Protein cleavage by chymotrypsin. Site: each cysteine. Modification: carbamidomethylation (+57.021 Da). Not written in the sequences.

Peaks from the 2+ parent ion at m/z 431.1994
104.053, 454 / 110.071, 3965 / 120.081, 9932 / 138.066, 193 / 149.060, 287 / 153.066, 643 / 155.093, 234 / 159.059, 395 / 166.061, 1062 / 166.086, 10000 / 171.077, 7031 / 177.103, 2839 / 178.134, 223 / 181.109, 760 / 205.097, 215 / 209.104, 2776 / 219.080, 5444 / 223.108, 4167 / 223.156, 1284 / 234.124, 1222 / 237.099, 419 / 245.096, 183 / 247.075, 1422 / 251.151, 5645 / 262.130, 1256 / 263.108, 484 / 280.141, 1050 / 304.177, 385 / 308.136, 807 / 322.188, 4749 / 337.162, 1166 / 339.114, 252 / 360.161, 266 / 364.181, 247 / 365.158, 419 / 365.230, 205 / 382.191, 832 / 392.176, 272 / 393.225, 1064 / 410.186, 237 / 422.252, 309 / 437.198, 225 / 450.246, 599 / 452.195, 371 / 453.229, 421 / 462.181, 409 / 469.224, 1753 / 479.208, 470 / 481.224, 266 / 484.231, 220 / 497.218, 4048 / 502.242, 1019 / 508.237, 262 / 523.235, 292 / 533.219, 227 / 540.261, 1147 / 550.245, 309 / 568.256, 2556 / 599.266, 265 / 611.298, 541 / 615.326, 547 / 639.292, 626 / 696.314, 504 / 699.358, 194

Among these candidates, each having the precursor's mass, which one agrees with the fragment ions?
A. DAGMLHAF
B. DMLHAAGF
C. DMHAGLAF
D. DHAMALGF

Option B. The matched b and y ions number 2 for A, 10 for B, 4 for C and 4 for D.

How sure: 99%
Assigned peaks: immonium M = 104.053 | immonium H = 110.071 | immonium F = 120.081 | y1 = 166.086 | internal HA-CO = 181.109 | y2-H2O = 205.097 | internal HA = 209.104 | a2 = 219.080 | y2 = 223.108 | internal LH-CO = 223.156 | b2 = 247.075 | internal LH = 251.151 | internal HAA = 280.141 | internal LHA = 322.188 | internal HAAG = 337.162 | b3 = 360.161 | internal MLH = 382.191 | internal LHAA = 393.225 | internal MLHA = 453.229 | a4 = 469.224 | b4-H2O = 479.208 | b4 = 497.218 | y5 = 502.242 | a5 = 540.261 | b5-H2O = 550.245 | b5 = 568.256 | a6 = 611.298 | y6 = 615.326 | b6 = 639.292 | b7 = 696.314